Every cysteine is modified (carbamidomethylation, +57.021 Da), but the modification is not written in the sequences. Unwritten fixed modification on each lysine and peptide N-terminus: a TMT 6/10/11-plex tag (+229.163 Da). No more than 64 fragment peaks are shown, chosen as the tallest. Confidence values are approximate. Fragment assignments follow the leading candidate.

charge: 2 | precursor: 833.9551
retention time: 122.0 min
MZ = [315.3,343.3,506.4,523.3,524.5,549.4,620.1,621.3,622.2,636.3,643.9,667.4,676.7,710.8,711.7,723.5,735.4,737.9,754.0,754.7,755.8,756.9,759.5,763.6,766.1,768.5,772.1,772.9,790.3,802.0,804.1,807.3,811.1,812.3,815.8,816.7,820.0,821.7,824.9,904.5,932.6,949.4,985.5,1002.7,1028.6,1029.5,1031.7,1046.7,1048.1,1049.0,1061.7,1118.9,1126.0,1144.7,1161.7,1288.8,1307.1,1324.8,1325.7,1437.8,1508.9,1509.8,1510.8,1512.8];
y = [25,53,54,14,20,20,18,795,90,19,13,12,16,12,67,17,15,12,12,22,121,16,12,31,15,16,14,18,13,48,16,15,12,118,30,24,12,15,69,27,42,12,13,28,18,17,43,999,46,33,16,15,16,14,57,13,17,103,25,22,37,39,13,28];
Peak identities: y4+ (549.4); y5+ (636.3); y9+ (1046.7); y10+ (1161.7); y11+ (1324.8); b2+ (506.4); b3+ (621.3); b7+ (1031.7); a1+ (315.3); a6+ (904.5); parent-H2O++ (824.9); b3+ 13C (622.2); y11+ 13C (1325.7)
Sequence: LYDPTLVSSTWR
Conf.: very strong, 99%
Mods: only the fixed ones | Calculated mass: 1665.8929 Da | Precursor error: +1.6 ppm | Intensity explained: 64% | Source protein: Thermostable carboxypeptidase 1 (PAPYR_1350, A0ABQ8UWN3) | Protein positions: 3418-3429 | Neutral mass: 1665.896 Da

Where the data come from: Sample: Paratrimastix pyriformis. Experimental condition: material: cells; tmt channels: differential centrifugation subcellular fractions (LOPIT). Protein cleavage by trypsin. The measurements used Orbitrap Fusion as the mass spectrometer and CID for fragmentation. Expect fragment mass errors of up to 0.5 m/z.